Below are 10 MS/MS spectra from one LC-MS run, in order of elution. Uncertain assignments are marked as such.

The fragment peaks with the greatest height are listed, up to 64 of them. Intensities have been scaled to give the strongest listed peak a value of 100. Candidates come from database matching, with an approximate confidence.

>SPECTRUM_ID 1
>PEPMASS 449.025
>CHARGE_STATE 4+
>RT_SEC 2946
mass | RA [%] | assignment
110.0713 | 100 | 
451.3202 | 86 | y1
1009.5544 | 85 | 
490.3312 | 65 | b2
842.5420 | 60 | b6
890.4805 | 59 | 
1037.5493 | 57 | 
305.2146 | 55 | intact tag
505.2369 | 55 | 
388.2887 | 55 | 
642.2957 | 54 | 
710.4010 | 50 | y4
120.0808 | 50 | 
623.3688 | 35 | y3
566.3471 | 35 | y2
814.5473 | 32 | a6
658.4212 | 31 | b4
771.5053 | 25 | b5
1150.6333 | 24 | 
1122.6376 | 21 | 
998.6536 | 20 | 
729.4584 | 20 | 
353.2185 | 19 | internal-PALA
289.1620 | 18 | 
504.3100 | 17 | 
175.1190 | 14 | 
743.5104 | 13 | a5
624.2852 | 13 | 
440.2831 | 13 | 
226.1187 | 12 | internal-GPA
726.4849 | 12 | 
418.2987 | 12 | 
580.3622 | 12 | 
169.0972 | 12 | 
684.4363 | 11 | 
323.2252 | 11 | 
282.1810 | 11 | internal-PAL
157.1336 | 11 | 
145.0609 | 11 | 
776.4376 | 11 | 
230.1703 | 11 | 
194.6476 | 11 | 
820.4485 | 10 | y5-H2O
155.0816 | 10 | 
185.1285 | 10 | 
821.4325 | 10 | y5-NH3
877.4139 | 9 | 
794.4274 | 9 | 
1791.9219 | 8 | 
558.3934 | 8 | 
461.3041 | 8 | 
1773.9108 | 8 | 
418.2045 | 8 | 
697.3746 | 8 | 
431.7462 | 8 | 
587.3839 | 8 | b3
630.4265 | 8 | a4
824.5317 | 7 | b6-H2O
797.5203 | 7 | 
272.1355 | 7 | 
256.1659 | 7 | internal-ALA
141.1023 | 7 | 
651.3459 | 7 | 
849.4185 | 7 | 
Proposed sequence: K[TMTpro]GPALAIQSGDK[TMTpro]
Probability: 95%
Other candidates: none found

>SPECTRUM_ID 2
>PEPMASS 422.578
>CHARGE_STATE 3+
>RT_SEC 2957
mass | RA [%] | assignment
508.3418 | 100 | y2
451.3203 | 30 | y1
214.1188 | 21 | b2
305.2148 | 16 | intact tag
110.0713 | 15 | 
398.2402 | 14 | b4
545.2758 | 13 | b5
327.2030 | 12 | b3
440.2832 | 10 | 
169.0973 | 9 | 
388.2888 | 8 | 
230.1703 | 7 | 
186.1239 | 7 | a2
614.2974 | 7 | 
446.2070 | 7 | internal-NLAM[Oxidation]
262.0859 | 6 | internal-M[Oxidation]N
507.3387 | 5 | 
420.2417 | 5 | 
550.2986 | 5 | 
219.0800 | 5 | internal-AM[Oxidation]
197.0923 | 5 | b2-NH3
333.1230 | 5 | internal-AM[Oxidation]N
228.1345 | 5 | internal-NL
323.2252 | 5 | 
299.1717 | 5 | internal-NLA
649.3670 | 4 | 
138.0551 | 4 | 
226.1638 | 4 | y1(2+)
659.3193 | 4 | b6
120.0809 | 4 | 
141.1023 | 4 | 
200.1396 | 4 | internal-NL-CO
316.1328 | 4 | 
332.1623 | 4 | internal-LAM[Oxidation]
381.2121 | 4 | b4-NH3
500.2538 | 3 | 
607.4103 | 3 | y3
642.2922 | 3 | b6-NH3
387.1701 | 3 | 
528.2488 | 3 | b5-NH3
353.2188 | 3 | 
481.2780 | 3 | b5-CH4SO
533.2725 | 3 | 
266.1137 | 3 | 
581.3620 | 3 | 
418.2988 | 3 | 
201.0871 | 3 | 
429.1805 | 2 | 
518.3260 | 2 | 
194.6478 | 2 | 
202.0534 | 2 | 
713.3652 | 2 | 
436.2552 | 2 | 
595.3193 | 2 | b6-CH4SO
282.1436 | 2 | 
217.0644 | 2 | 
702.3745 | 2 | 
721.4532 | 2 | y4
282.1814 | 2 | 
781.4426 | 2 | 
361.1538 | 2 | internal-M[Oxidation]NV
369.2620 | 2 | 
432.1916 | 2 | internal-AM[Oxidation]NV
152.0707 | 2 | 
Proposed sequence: VNLAM[Oxidation]NVGK[TMTpro]
Probability: 99%
Other candidates: none found

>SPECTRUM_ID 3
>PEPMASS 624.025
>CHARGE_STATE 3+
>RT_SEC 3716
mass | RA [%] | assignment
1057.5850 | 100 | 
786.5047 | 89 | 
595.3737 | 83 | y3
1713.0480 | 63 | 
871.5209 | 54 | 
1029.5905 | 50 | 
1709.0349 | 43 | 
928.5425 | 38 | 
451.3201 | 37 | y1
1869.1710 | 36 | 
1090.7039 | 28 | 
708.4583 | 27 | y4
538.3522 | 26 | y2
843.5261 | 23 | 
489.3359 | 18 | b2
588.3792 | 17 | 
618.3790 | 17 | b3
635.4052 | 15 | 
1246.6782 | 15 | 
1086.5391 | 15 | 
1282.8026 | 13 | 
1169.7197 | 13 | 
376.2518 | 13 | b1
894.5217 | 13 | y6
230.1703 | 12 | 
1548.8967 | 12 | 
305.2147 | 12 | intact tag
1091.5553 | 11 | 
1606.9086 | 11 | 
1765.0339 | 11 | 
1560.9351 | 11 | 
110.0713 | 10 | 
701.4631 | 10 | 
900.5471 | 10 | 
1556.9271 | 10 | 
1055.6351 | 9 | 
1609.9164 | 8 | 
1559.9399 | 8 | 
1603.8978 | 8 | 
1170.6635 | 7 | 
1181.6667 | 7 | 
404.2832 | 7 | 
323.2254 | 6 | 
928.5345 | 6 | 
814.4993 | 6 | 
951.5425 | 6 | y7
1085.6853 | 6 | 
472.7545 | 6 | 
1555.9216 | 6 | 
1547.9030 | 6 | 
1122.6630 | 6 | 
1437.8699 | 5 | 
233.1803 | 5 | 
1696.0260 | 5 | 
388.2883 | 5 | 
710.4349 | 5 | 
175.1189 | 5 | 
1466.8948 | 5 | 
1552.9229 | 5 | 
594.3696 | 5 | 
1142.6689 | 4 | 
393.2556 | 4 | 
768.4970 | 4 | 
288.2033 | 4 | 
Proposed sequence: [TMTpro]-AIEM[Carbamidomethyl]LGGELGSK[TMTpro]
Probability: 70%
Other candidates: [TMTpro]-AIEMLGGE[Carbamidomethyl]LGSK[TMTpro] (5%)
The site of the modification is ambiguous.

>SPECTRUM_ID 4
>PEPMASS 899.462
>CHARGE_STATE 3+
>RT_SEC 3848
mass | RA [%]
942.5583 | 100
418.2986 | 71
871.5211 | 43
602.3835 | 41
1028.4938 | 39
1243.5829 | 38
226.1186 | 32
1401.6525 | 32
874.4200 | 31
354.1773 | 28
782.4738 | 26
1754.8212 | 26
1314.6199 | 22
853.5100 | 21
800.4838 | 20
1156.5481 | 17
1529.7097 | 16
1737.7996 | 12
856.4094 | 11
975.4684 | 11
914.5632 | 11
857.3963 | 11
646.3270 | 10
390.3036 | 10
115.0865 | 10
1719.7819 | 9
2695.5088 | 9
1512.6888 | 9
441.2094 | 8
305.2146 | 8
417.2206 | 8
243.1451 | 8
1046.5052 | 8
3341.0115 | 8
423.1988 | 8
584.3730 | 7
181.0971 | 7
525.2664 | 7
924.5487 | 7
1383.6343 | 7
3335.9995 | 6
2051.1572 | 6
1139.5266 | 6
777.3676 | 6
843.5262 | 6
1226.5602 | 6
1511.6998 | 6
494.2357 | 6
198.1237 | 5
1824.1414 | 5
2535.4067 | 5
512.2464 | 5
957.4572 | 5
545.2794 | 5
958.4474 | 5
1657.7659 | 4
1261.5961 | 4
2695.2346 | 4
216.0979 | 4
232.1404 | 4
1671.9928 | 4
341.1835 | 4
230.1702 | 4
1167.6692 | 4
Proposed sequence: none found

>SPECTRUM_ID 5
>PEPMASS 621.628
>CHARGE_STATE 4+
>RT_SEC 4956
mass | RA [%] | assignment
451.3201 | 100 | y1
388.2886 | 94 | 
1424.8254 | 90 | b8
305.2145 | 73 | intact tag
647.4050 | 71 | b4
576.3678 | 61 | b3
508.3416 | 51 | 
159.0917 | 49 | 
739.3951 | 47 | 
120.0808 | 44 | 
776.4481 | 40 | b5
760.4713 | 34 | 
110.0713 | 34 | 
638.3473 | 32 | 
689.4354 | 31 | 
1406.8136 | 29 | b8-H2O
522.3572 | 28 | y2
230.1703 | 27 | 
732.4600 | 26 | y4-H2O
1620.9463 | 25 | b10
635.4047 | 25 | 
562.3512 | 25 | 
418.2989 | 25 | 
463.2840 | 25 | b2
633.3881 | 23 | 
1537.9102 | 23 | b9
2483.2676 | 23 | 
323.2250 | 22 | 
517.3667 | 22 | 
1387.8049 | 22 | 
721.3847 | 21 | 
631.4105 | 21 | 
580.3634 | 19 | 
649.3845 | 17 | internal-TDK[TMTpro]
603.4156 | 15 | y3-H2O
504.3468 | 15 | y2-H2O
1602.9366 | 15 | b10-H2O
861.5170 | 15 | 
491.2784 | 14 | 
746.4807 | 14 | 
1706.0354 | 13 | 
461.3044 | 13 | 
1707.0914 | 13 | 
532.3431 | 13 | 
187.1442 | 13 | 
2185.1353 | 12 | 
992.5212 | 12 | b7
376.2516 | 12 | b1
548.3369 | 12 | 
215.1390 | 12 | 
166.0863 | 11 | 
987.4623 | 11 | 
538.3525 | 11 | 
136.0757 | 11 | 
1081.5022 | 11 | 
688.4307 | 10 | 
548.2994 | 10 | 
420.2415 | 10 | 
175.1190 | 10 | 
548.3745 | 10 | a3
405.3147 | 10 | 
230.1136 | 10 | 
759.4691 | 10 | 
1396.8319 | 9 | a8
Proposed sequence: [TMTpro]-ASLAETDK[TMTpro]IT[Dehydrated]LEVAK[TMTpro]
Probability: 45%
Other candidates: [TMTpro]-ASLAETDK[TMTpro]ITLE[Dehydrated]VAK[TMTpro] (15%)
The site of the modification is ambiguous.

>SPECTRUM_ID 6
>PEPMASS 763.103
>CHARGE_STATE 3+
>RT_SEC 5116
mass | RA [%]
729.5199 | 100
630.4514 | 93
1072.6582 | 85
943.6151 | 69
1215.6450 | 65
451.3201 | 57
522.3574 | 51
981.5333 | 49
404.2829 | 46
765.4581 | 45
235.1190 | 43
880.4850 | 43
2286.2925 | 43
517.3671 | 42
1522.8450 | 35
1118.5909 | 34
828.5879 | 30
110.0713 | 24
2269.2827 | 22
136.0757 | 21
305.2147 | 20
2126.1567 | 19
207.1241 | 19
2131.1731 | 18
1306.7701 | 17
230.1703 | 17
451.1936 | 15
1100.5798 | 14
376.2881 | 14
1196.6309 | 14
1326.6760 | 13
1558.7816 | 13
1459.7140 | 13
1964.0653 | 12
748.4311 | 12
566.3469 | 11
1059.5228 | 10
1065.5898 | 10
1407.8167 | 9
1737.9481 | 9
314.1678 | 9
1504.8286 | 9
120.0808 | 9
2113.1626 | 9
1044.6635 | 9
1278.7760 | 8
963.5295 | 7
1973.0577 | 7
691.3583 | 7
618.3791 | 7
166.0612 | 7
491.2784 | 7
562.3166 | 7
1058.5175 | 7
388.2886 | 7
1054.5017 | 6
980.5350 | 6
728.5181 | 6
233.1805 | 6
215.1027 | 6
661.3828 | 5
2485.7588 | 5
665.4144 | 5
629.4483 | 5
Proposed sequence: no peptide assigned

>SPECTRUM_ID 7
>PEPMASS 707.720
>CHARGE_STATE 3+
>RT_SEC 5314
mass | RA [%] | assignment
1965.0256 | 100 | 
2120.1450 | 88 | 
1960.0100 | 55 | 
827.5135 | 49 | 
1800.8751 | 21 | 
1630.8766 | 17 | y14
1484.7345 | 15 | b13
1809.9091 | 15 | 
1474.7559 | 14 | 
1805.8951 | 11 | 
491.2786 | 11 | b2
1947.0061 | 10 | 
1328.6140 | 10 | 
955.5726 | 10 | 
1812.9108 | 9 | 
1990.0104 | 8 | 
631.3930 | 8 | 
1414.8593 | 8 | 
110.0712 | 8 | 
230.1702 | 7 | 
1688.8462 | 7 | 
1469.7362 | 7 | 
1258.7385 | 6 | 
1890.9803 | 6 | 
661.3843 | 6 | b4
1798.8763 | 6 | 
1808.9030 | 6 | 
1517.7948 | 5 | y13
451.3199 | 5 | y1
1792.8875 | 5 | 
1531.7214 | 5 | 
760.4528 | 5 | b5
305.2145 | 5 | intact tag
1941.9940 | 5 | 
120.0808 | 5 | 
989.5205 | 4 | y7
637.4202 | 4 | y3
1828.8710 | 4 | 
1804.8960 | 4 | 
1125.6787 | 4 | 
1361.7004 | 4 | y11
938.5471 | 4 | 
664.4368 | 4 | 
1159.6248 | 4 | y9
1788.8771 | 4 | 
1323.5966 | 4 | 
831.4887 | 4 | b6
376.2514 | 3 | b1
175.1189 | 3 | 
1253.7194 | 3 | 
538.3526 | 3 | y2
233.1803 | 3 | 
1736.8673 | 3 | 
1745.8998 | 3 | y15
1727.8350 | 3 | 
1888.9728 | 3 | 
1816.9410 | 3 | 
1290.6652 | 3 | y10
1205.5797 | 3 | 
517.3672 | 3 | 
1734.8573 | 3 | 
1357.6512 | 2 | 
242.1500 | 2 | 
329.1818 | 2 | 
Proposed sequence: [TMTpro]-ADIGVAMGIAGSDVSK[TMTpro] plus a sodium ion in place of a proton (+21.982 Da), site not determined
Probability: 40%
Other candidates: none found

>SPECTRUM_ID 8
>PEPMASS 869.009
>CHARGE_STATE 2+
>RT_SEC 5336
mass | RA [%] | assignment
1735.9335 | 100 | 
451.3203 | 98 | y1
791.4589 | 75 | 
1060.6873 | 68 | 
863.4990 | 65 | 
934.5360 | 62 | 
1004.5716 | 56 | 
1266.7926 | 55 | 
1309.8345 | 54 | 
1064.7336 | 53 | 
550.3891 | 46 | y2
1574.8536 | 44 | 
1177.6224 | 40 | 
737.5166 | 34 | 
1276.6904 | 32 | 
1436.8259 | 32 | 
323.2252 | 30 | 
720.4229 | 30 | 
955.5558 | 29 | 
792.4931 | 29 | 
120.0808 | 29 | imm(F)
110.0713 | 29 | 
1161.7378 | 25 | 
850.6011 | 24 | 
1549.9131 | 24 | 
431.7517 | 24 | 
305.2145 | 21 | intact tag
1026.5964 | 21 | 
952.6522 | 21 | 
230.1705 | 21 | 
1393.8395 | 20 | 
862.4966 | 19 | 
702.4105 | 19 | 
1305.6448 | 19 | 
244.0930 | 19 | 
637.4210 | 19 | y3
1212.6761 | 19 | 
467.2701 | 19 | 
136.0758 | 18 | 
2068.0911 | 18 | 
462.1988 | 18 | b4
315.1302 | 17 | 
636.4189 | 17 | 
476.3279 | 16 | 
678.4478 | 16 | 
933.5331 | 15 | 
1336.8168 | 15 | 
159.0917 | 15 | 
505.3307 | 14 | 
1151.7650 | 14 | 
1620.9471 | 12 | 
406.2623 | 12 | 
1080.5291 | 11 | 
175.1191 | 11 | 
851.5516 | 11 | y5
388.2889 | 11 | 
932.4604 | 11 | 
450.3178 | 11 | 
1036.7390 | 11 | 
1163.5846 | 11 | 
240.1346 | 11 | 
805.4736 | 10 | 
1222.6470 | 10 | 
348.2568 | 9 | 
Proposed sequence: FANEITPITISVK[TMTpro]
Probability: 75%
Other candidates: none found

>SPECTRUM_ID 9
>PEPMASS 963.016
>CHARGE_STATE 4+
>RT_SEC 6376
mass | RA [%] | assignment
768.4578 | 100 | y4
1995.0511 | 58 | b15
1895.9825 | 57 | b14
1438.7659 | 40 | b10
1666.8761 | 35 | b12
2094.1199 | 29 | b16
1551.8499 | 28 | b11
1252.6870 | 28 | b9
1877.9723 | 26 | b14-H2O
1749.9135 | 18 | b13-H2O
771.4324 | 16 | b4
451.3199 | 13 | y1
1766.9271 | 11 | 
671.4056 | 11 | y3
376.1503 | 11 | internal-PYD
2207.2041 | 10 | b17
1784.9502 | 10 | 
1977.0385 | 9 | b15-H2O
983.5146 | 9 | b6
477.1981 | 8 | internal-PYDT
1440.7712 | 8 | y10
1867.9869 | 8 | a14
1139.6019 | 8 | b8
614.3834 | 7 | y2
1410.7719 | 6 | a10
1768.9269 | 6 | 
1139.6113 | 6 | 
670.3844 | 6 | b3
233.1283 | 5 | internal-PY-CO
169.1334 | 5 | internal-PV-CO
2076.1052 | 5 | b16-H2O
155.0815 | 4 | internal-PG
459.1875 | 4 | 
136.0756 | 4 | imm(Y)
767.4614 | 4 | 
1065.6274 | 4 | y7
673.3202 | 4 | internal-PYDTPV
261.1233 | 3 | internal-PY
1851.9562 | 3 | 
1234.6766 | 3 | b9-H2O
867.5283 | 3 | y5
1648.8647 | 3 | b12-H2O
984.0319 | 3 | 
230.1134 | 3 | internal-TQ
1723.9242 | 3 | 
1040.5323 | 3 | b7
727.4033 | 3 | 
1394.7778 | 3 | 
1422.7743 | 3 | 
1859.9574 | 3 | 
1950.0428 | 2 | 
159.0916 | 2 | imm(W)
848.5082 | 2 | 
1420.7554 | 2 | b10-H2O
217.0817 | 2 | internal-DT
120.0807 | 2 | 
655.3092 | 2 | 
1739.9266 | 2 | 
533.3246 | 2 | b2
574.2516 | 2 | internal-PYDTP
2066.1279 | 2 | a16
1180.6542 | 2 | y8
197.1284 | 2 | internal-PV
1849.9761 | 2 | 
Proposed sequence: [TMTpro]-VEHTPN[Deamidated]GVLWLDTQVVLAMPYDTPVPGYK[TMTpro]
Probability: 98%
Other candidates: none found

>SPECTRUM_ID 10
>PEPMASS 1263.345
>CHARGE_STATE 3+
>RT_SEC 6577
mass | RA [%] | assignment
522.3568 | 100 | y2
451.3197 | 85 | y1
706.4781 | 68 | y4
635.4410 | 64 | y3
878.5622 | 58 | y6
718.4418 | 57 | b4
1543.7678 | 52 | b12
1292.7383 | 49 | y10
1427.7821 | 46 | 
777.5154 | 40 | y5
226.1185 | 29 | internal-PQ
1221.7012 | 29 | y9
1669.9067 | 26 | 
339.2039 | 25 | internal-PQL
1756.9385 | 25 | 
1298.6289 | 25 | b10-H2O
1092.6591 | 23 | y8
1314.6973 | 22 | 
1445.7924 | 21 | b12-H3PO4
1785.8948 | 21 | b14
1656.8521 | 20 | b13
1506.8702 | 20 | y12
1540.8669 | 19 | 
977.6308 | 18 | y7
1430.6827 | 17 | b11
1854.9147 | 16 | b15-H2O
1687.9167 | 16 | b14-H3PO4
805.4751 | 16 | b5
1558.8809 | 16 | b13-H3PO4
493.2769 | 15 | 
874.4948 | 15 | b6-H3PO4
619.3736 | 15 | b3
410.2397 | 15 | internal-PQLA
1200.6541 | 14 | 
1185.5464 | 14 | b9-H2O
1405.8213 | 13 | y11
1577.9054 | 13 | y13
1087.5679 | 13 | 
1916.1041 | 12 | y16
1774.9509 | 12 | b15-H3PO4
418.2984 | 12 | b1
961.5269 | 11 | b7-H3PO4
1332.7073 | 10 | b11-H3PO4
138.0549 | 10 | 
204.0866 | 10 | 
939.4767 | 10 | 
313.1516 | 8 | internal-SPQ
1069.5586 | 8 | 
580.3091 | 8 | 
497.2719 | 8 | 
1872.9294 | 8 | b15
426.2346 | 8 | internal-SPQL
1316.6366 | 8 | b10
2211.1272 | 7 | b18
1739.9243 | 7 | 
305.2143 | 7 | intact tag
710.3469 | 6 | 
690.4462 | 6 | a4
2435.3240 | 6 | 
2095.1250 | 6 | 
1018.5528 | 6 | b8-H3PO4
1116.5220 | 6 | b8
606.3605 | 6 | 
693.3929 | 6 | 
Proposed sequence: [TMTpro]-LSNVSS[Phospho]SGSINLLESPQLATLAEDVTAALAK[TMTpro]
Probability: 65%
Other candidates: [TMTpro]-LSNVSSS[Phospho]GSINLLESPQLATLAEDVTAALAK[TMTpro] (30%)
The site of the modification is ambiguous.

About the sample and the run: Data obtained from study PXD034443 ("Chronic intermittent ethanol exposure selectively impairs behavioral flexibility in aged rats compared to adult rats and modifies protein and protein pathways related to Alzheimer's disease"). The material is from Rattus norvegicus. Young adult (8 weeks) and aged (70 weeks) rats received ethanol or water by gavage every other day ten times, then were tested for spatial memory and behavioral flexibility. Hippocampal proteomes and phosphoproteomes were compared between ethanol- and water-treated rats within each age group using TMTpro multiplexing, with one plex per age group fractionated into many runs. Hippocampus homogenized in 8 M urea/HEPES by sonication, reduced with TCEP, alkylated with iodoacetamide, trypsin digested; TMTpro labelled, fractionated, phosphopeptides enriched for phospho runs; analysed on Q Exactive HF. Recorded for this sample: material: hippocampus; time: young adult (8 weeks old at start); tmt mix: ethanol gavage and water gavage rats; fraction: 5. Digestion protease: trypsin. The data come from Q Exactive HF.